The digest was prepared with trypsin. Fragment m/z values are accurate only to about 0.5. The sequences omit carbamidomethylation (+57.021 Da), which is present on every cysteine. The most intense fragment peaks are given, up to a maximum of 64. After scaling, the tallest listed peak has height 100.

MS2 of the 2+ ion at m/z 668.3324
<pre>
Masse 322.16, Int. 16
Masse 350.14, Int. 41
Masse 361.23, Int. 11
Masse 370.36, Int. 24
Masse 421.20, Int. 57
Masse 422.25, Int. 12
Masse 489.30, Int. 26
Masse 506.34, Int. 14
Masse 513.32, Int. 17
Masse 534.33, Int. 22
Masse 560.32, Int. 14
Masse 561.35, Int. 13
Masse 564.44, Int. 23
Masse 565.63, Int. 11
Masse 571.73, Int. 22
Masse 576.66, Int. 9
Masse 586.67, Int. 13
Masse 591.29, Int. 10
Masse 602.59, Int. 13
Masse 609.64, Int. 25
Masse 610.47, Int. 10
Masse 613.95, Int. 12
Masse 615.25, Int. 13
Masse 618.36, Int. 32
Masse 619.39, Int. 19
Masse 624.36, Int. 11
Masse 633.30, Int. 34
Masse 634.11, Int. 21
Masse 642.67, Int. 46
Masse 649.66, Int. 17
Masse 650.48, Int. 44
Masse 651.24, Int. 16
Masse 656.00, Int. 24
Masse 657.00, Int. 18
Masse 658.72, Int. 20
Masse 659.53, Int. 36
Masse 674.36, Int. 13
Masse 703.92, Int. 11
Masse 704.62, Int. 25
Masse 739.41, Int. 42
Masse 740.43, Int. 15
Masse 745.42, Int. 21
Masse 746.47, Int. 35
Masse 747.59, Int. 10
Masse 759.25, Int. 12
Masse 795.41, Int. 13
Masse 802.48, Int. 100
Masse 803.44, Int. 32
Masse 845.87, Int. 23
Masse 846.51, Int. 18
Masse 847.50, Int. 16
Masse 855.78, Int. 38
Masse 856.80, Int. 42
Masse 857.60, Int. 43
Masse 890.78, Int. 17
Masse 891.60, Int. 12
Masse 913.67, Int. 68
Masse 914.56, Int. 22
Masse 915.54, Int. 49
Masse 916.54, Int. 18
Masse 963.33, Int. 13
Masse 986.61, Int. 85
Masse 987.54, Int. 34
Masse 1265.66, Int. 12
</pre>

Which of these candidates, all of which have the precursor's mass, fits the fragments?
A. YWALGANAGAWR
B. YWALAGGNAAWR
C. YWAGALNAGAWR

Candidate A.

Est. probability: 99%
Fragment annotation: y2 at 361.23 | y4 at 489.30 | y5 at 560.32 | y6 at 674.36 | y7 at 745.42 | y8 at 802.48 | y9 at 915.54 | y10 at 986.61 | b2 at 350.14 | b3 at 421.20 | b4 at 534.33 | b5 at 591.29 | a2 at 322.16 | a4 at 506.34 | parent-H2O++ at 659.53 | b3 isotope at 422.25 | y8 isotope at 803.44 | y9 isotope at 916.54 | y10 isotope at 987.54